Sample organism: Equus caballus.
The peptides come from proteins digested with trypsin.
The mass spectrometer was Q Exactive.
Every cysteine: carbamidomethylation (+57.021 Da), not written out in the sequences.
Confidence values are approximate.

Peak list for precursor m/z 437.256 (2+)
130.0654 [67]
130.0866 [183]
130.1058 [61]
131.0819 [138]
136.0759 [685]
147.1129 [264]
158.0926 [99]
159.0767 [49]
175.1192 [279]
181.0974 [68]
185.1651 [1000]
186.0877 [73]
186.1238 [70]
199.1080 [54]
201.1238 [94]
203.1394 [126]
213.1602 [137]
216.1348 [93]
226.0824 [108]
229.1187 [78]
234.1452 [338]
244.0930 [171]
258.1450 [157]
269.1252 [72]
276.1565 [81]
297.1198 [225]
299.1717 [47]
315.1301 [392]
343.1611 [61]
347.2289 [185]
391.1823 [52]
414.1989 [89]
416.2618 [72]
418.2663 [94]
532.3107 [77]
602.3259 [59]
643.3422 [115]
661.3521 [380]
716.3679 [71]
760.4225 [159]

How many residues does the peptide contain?
Number of residues: 8.

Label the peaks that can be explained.
147.1129 [y1] | 234.1452 [y2] | 347.2289 [y3] | 418.2663 [y4] | 532.3107 [y5] | 661.3521 [y6] | 760.4225 [y7] | 213.1602 [b2] | 130.0866 [y1-NH3] | 216.1348 [y2-H2O] | 201.1238 [y4-NH3^2+] | 258.1450 [y5-NH3^2+] | 643.3422 [y6-H2O] | 185.1651 [a2] | 158.0926 [int NA-CO] | 186.0877 [int NA] | 226.0824 [int EN-H2O] | 229.1187 [int VE] | 244.0930 [int EN] | 297.1198 [int ENA-H2O] | 299.1717 [int NAL] | 315.1301 [int ENA] | 343.1611 [int VEN] | 414.1989 [int VENA]

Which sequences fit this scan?
LVENALSK (99%)